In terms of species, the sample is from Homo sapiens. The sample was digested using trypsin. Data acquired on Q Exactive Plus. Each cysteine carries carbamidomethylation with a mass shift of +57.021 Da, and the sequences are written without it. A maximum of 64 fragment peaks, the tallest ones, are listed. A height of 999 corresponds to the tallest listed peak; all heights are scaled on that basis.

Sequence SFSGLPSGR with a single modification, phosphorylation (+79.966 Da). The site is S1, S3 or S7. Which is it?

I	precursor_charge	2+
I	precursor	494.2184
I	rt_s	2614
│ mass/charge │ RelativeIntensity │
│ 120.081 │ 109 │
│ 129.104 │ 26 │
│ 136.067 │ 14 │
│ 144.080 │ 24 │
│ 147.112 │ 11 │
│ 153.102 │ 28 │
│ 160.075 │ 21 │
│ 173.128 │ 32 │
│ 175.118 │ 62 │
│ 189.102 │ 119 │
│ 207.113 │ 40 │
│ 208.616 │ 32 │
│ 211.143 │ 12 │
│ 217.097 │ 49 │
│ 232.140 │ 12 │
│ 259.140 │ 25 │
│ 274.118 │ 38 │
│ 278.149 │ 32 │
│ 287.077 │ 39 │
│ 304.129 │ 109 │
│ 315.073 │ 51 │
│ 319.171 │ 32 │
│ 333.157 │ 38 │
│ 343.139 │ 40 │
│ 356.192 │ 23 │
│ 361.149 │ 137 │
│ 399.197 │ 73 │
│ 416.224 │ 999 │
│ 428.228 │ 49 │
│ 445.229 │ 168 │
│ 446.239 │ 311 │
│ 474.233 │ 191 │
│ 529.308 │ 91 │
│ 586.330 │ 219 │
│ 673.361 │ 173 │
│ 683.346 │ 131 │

b_2 at 315.073 and y_7 at 673.361: consistent with S1, not with S3. The ion evidence from y_4 at 416.224, y_6 at 586.330 and y_7 at 673.361 matches a modified S1 and not a modification on S7. Position of the modification: S1. Written out: S[Phospho]FSGLPSGR.

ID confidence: 99%
Marked peaks:
416.224	y_4
586.330	y_6
474.233	b_5-H3PO4
673.361	y_7
445.229	p-H3PO4++
361.149	b_4-H3PO4
304.129	b_3-H3PO4
120.081	imm(F)
529.308	y_5
399.197	y_4-NH3
175.118	y_1
315.073	b_2
217.097	b_2-H3PO4
287.077	a_2
319.171	y_3
208.616	y_4++
232.140	y_2
211.143	internal-LP